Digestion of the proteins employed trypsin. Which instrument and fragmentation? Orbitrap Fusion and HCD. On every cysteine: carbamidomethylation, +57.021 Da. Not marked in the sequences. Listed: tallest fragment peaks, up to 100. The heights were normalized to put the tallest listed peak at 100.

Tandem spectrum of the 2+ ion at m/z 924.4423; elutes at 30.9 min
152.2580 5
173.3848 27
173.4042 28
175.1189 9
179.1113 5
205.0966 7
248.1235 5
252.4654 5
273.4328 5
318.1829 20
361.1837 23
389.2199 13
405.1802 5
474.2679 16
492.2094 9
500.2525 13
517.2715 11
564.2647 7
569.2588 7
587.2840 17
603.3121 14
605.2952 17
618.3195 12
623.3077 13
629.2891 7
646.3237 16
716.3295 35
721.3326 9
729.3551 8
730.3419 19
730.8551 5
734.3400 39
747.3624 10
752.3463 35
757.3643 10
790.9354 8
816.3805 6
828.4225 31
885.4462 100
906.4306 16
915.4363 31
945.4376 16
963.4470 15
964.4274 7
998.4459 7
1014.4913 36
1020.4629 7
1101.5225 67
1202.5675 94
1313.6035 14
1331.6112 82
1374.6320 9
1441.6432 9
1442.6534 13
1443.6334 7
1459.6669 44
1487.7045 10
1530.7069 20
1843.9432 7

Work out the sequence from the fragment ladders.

The precursor m/z of 924.4423 at charge 2+ translates to a neutral mass of 1846.870 Da.

y ladder, read from the C-terminal end, beginning with water plus a proton (19.018):
y1 175.1189: +156.1011 = R
y(n) 361.1837: +186.0648 = a gap that fits W, or A + D, or E + G (order open)
y(n) 474.2679: +113.0842 = L/I
y(n) 603.3121: +129.0442 = E
y(n) 828.4225: +225.1104 = a gap that fits P + Q (order open)
y(n) 885.4462: +57.0237 = G
y(n) 1014.4913: +129.0451 = E
y(n) 1101.5225: +87.0312 = S
y(n) 1202.5675: +101.0450 = T
y(n) 1331.6112: +129.0437 = E
y(n) 1459.6669: +128.0557 = Q
y(n) 1530.7069: +71.0400 = A
Interval from the last y ion to the full peptide (MH+): 317.17 = residues left unassigned

b ladder as read from the N-terminus, with a proton (1.007) as the base:
b2 205.0966: +204.0893 = a gap that fits F + G (order open)
b3 318.1829: +113.0863 = L/I
b4 389.2199: +71.0370 = A
b5 517.2715: +128.0516 = Q
b6 646.3237: +129.0522 = E
b7 747.3624: +101.0387 = T
b9 963.4470: +216.0846 = a gap that fits D + T, or E + S (order open)
b10 1020.4629: +57.0159 = G
b(n) 1374.6320: +354.1691 = residues left unassigned
b(n) 1487.7045: +113.0725 = L/I
Step from the final b ion to the whole peptide (MH+ - H2O): 342.16 = a gap that fits R + W (order open)

Reading, N- to C-terminus: (204.0893 Da)LAQETSEG(225.1104 Da)EL(186.0648 Da)R (unresolved stretches are given as masses). L stands for leucine or isoleucine, which have the same mass.

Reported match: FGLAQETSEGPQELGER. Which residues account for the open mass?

Gap 204.0893 -> FG (204.090)
Gap 225.1104 -> PQ (225.111)
Gap 186.0648 -> GE (186.064)
Peptide mass: 1846.870 Da (calculated).

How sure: secure, 99%
Fragment assignments:
- 175.1189: y1
- 205.0966: b2
- 318.1829: b3
- 361.1837: y3
- 389.2199: b4
- 474.2679: y4
- 500.2525: b5-17
- 517.2715: b5
- 603.3121: y5
- 629.2891: b6-17
- 646.3237: b6
- 721.3326: y13-18^2+
- 729.3551: b7-18
- 730.3419: y13^2+
- 747.3624: b7
- 816.3805: b8-18
- 828.4225: y7
- 885.4462: y8
- 915.4363: precursor-18^2+
- 945.4376: b9-18
- 963.4470: b9
- 1014.4913: y9
- 1020.4629: b10
- 1101.5225: y10
- 1202.5675: y11
- 1313.6035: y12-18
- 1331.6112: y12
- 1374.6320: b13
- 1441.6432: y13-18
- 1442.6534: y13-17
- 1459.6669: y13
- 1487.7045: b14
- 1530.7069: y14